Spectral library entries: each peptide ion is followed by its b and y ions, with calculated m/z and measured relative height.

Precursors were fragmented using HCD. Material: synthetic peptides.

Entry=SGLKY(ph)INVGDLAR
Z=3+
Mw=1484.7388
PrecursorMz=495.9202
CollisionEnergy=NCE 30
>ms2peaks
    "145.061","50" [b2+]
    "175.119","100" [y1+]
    "246.156","80" [y2+]
    "359.240","330" [y3+]
    "428.702","80" [b7++]
    "474.267","290" [y4+]
    "478.236","60" [b8++]
    "531.289","999" [y5+]
    "614.808","30" [y10++]
    "629.269","140" [b5+]
    "630.357","180" [y6+]
    "671.350","30" [y11++]
    "742.354","140" [b6+]
    "744.400","80" [y7+]
    "856.396","310" [b7+]

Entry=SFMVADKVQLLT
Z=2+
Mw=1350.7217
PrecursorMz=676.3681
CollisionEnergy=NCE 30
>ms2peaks
    "120.066","110" [y1+]
    "233.150","280" [y2+]
    "235.108","999" [b2+]
    "346.234","20" [y3+]
    "366.148","619" [b3+]
    "439.726","20" [b8++]
    "465.217","170" [b4+]
    "474.292","30" [y4+]
    "503.755","120" [b9++]
    "536.254","60" [b5+]
    "560.297","50" [b10++]
    "651.281","60" [b6+]
    "701.456","40" [y6+]
    "779.376","50" [b7+]
    "816.483","100" [y7+]
    "878.444","190" [b8+]
    "887.520","270" [y8+]
    "986.588","130" [y9+]
    "1006.503","440" [b9+]
    "1117.629","80" [y10+]
    "1119.587","370" [b10+]

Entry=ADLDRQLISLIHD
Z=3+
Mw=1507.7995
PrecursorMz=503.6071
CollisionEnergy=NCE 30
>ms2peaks
    "187.071","230" [b2+]
    "271.104","999" [y2+]
    "350.175","110" [b6++]
    "384.188","240" [y3+]
    "406.717","50" [b7++]
    "497.272","90" [y4+]
    "547.819","100" [y9++]
    "584.304","779" [y5+]
    "605.333","200" [y10++]
    "661.875","519" [y11++]
    "697.388","190" [y6+]
    "699.342","400" [b6+]
    "719.388","260" [y12++]
    "812.426","480" [b7+]

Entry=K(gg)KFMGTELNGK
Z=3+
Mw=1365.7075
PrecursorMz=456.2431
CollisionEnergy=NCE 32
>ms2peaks
    "147.113","490" [y1+]
    "186.124","260" [b2++]
    "204.134","739" [y2+]
    "216.134","100" [y4++]
    "318.177","669" [y3+]
    "331.179","100" [y6++]
    "371.240","160" [b2+]
    "518.309","290" [b3+]
    "525.276","170" [b8++]
    "560.304","789" [y5+]
    "562.792","180" [y10++]
    "582.297","70" [b9++]
    "649.349","300" [b4+]
    "661.352","370" [y6+]
    "706.370","120" [b5+]
    "718.373","999" [y7+]
    "807.418","60" [b6+]
    "849.413","210" [y8+]
    "996.482","350" [y9+]
    "1124.577","110" [y10+]

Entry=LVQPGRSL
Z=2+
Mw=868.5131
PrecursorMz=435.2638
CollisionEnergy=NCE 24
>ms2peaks
    "132.102","10" [y1+]
    "213.160","290" [b2+]
    "219.134","70" [y2+]
    "265.158","10" [y5++]
    "329.188","130" [y6++]
    "341.218","260" [b3+]
    "378.722","20" [y7++]
    "432.257","30" [y4+]
    "529.309","999" [y5+]
    "657.368","440" [y6+]
    "756.436","20" [y7+]

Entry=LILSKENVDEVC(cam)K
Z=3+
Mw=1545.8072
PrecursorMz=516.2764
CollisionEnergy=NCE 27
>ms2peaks
    "147.113","60" [y1+]
    "227.175","340" [b2+]
    "307.143","110" [y2+]
    "340.259","20" [b3+]
    "406.212","60" [y3+]
    "535.254","80" [y4+]
    "560.769","200" [y9++]
    "604.285","380" [y10++]
    "650.281","250" [y5+]
    "660.827","999" [y11++]
    "717.369","180" [y12++]
    "749.350","140" [y6+]
    "798.472","30" [b7+]
    "1120.530","30" [y9+]
    "1207.562","30" [y10+]

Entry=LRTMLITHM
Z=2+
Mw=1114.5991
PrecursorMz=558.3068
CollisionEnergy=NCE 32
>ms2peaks
    "150.058","60" [y1+]
    "270.192","40" [b2+]
    "287.117","719" [y2+]
    "364.728","10" [b6++]
    "371.240","20" [b3+]
    "388.165","250" [y3+]
    "415.252","70" [b7++]
    "483.781","260" [b8++]
    "501.249","40" [y4+]
    "501.765","10" [y8++]
    "502.281","60" [b4+]
    "614.333","20" [y5+]
    "615.365","310" [b5+]
    "728.449","490" [b6+]
    "829.496","999" [b7+]
    "846.421","50" [y7+]
    "966.555","40" [b8+]

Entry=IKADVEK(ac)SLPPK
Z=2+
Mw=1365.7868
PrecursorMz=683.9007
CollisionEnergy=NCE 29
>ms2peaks
    "147.113","50" [y1+]
    "242.186","180" [b2+]
    "244.166","180" [y2+]
    "313.223","70" [b3+]
    "341.218","999" [y3+]
    "428.250","60" [b4+]
    "454.302","40" [y4+]
    "527.319","40" [b5+]
    "541.334","50" [y5+]
    "627.359","549" [y11++]
    "656.361","30" [b6+]
    "711.440","70" [y6+]
    "826.467","30" [b7+]
    "840.483","130" [y7+]
    "913.499","100" [b8+]
    "939.551","130" [y8+]
    "1026.583","250" [b9+]
    "1054.578","210" [y9+]
    "1123.636","40" [b10+]
    "1125.615","829" [y10+]
    "1253.710","30" [y11+]

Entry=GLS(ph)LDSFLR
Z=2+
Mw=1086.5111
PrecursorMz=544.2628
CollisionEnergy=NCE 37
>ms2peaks
    "171.113","100" [b2+]
    "175.119","300" [y1+]
    "288.203","90" [y2+]
    "338.111","50" [b3+]
    "435.271","110" [y3+]
    "522.303","729" [y4+]
    "637.330","999" [y5+]
    "750.414","280" [y6+]
    "917.413","30" [y7+]

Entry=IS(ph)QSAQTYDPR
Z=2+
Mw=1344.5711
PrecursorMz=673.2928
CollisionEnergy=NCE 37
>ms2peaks
    "175.119","80" [y1+]
    "272.172","999" [y2+]
    "550.262","10" [y4+]
    "651.310","50" [y5+]
    "779.368","50" [y6+]
    "850.405","40" [y7+]
    "937.437","50" [y8+]